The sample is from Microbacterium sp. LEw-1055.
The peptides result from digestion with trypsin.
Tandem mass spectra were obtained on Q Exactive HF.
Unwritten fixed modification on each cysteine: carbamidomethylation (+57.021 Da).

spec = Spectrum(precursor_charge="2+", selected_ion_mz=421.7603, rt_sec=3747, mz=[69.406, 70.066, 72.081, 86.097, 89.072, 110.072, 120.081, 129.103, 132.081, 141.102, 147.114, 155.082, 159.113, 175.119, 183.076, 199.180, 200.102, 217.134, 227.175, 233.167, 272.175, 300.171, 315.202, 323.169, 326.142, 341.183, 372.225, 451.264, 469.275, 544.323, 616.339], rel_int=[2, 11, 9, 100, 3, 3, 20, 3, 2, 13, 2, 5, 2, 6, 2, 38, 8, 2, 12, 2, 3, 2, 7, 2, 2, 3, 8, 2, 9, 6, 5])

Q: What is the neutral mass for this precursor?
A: 841.506 Da; that is (m/z − 1.00728) times 2.

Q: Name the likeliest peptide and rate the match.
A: LLFPGPAK (near certain, 99%)

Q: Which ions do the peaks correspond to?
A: [(70.066, "P immonium"), (86.097, "L/I immonium"), (120.081, "F immonium"), (129.103, "y1-H2O"), (147.114, "y1"), (155.082, "int(PG)"), (199.180, "a2"), (227.175, "b2"), (315.202, "y3"), (323.169, "int(PGPA)"), (372.225, "y4"), (469.275, "y5"), (616.339, "y6")]